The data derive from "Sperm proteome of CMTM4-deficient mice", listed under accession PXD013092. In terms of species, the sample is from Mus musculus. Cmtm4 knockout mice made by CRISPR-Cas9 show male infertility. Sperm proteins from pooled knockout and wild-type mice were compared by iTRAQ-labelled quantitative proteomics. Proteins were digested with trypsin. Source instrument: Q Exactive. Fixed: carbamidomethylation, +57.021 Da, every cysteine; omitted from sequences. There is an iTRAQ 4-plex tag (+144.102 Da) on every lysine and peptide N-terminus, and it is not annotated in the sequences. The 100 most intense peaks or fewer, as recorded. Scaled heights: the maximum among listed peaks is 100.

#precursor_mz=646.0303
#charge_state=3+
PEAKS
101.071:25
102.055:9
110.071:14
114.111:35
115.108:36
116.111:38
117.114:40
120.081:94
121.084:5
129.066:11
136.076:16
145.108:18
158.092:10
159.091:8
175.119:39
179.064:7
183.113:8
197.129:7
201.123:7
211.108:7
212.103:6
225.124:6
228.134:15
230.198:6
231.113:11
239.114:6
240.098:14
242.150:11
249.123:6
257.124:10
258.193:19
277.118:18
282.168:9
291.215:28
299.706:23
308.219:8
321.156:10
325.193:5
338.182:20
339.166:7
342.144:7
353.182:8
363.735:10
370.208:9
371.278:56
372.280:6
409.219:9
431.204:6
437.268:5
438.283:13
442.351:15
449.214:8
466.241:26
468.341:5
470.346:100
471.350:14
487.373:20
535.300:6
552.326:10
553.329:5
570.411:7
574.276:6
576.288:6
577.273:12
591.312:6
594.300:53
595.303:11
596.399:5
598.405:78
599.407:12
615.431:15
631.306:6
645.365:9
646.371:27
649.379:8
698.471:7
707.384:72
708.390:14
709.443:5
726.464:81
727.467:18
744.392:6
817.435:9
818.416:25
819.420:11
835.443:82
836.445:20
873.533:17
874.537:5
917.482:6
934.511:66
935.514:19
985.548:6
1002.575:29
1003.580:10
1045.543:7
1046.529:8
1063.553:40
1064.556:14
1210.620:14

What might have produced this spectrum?
ILVQQFEVQLQQYR
How sure: 99%
Other contenders: nothing close

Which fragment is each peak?
101.071 is Q immonium; 102.055 is E immonium; 114.111 is tag reporter; 115.108 is tag reporter; 116.111 is tag reporter; 117.114 is tag reporter; 120.081 is F immonium; 121.084 is F immonium isotope; 136.076 is Y immonium; 145.108 is cleaved tag; 158.092 is y1-NH3; 175.119 is y1; 228.134 is int. VQ; 230.198 is a1; 242.150 is int. QL; 249.123 is int. FE-CO; 257.124 is int. QQ; 258.193 is b1; 277.118 is int. FE; 321.156 is y2-NH3; 338.182 is y2; 370.208 is int. QLQ; 371.278 is b2; 372.280 is b2 isotope; 442.351 is a3; 449.214 is y3-NH3; 466.241 is y3; 470.346 is b3; 471.350 is b3 isotope; 570.411 is a4; 576.288 is y4-H2O; 577.273 is y4-NH3; 594.300 is y4; 595.303 is y4 isotope; 598.405 is b4; 599.407 is b4 isotope; 698.471 is a5; 707.384 is y5; 708.390 is y5 isotope; 709.443 is b5-NH3; 726.464 is b5; 727.467 is b5 isotope; 818.416 is y6-NH3; 819.420 is y6-NH3 isotope; 835.443 is y6; 836.445 is y6 isotope; 873.533 is b6; 874.537 is b6 isotope; 917.482 is y7-NH3; 934.511 is y7; 935.514 is y7 isotope; 985.548 is b7-NH3; 1002.575 is b7; 1003.580 is b7 isotope; 1045.543 is y8-H2O; 1046.529 is y8-NH3; 1063.553 is y8; 1064.556 is y8 isotope; 1210.620 is y9